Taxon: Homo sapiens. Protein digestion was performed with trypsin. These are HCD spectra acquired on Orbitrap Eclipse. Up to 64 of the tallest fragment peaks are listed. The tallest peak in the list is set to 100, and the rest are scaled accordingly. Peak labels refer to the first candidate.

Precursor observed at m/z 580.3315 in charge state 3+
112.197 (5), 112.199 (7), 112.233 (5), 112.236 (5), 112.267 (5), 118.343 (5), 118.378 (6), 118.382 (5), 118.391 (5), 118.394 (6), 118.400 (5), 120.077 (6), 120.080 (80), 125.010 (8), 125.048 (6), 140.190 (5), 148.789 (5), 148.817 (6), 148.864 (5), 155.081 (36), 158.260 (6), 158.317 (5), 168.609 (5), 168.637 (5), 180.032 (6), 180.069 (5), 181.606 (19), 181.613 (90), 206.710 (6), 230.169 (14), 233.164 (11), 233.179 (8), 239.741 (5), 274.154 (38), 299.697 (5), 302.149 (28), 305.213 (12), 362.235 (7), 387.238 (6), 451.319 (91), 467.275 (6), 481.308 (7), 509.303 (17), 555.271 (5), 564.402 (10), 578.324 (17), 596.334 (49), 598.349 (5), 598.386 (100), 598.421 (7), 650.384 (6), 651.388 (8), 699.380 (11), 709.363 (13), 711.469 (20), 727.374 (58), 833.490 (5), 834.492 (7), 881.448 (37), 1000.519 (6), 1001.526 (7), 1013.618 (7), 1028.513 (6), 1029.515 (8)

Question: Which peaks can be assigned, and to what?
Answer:
451.319 → y1 +K[TMTpro]
598.386 → y2 +F
299.697 → y2^2
711.469 → y3 +L
362.235 → b1 +[TMTpro]-G
509.303 → b2 +F
596.334 → b3 +S
727.374 → b4 +M
881.448 → b6 +PG
1028.513 → b7 +F
578.324 → b3-18
709.363 → b4-18
481.308 → a2
699.380 → a4
1000.519 → a7
155.081 → int(PG)
302.149 → int(PGF)
120.080 → Imm-F
305.213 → whole tag
1001.526 → a7+i
1029.515 → b7+i

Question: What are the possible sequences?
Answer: [TMTpro]-GFSMPGFLFK[TMTpro]
Posterior probability: 99%

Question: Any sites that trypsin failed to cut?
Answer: It has none.

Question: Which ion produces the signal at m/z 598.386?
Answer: The ion y2 gives the peak at m/z 598.386; it corresponds to the last 2 residues (FK), charge 1+.

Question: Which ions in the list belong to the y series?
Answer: y1, y2 and y3.

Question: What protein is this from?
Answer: Triple functional domain protein (TRIO, O75962), residues 2206 to 2215.